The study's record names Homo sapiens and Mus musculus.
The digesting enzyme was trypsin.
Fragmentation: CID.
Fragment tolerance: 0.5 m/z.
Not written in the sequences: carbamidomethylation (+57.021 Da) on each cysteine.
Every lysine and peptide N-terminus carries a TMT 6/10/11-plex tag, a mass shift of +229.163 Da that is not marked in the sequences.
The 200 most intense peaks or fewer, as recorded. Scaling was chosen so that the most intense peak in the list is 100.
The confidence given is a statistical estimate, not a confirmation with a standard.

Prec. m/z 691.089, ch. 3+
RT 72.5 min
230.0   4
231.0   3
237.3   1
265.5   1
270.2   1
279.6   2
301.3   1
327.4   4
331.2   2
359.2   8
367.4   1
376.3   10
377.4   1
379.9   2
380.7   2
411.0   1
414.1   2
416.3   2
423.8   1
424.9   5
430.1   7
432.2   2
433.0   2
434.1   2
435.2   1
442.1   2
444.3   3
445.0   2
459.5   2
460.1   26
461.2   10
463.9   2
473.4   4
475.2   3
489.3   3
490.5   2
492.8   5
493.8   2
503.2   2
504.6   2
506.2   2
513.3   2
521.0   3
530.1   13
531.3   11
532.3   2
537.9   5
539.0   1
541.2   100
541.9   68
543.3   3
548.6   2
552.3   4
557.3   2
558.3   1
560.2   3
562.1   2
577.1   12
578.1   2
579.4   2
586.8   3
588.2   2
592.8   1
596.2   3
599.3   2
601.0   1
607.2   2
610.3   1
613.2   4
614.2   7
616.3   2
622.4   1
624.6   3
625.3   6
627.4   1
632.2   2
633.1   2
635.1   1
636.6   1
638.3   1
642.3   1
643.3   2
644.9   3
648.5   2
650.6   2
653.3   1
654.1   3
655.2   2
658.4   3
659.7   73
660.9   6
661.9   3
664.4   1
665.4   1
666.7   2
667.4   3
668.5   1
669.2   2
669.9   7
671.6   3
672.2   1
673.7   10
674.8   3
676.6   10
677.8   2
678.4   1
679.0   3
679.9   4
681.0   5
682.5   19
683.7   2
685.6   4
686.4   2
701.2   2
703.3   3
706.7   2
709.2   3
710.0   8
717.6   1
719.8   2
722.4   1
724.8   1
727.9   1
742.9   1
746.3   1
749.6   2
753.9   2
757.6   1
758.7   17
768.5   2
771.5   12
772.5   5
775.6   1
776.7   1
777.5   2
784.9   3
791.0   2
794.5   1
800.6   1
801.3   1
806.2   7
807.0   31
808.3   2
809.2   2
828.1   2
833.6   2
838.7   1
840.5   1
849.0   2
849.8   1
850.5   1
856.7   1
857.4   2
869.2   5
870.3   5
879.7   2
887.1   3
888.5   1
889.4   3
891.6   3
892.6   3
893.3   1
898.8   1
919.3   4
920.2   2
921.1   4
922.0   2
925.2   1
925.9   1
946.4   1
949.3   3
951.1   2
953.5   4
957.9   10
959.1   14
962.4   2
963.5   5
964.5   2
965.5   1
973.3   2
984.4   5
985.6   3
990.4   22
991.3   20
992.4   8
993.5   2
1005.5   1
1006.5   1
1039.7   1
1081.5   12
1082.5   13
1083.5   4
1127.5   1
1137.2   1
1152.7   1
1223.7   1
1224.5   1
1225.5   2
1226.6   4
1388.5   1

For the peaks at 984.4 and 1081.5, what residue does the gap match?
The spacing comes out at 97.1. That corresponds to proline (P), residue mass 97.1.

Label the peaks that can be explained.
376.3 [y1 +K], 530.1 [y3 +PG], 984.4 [y5 +PK], 1081.5 [y6 +P], 541.2 [y6^2], 577.1 [y7^2 +A], 807.0 [y12^2], 919.3 [b7], 990.4 [b8 +A], 771.5 [b11^2 +PPK], 359.2 [b1 or y1-NH3], 460.1 [b2 or b7^2], 377.4 [y1 13C], 920.2 [b7 13C], 985.6 [y5 13C]

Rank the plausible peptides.
ETPPPPAAPPKPGK
Certainty: near certain, 99%
Runners-up: none in contention

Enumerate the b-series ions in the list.
b7, b8 and b11.

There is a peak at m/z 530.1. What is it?
The ion y3 gives the peak at m/z 530.1; it corresponds to the last 3 residues (PGK), charge 1+.

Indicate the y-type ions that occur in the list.
y1, y3, y5, y6, y7 and y12.

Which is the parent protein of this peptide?
Ras association (RalGDS/AF-6) and pleckstrin homology domains 1 (Raph1, F2Z3U3, Mus musculus), residues 1031 to 1044.